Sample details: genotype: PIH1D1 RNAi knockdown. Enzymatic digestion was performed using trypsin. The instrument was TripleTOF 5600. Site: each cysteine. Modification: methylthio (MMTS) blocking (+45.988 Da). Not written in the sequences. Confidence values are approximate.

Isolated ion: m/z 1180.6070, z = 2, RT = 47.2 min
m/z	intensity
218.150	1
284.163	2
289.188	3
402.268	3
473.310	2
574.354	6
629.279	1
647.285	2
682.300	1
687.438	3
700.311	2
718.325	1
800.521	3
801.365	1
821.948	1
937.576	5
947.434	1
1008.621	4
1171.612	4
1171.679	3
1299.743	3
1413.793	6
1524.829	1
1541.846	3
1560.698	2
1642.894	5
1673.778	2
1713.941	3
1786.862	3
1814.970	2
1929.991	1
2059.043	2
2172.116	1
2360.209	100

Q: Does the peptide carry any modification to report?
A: None to report.

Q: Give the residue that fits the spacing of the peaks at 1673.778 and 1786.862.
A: The match is leucine or isoleucine (L/I): gap 113.084, residue mass 113.084.

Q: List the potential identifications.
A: STIEDTATQNQYAHLITALAAK (99%)

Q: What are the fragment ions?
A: 2360.209 is p+, 1413.793 is y13+, 574.354 is y6+, 1642.894 is y15+, 937.576 is y9+, 1171.612 is p-H2O++, 1008.621 is y10+, 1786.862 is b16+, 1171.679 is y11+, 1713.941 is y16+, 289.188 is y3+, 687.438 is y7+, 1541.846 is y14+, 1299.743 is y12+, 800.521 is y8+, 402.268 is y4+, 700.311 is b7-H2O+, 1673.778 is b15+, 1814.970 is y17+, 1560.698 is b14+, 473.310 is y5+, 284.163 is b3-H2O+, 647.285 is b6+, 2059.043 is y19+, 1929.991 is y18+, 629.279 is b6-H2O+, 821.948 is y15++, 718.325 is b7+, 801.365 is b8-H2O+, 947.434 is b9+, 218.150 is y2+, 1524.829 is y14-NH3+, 2172.116 is y20+

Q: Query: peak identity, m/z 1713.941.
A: The identity of the m/z 1713.941 peak is y16+: the last 16 residues (ATQNQYAHLITALAAK), charge 1+.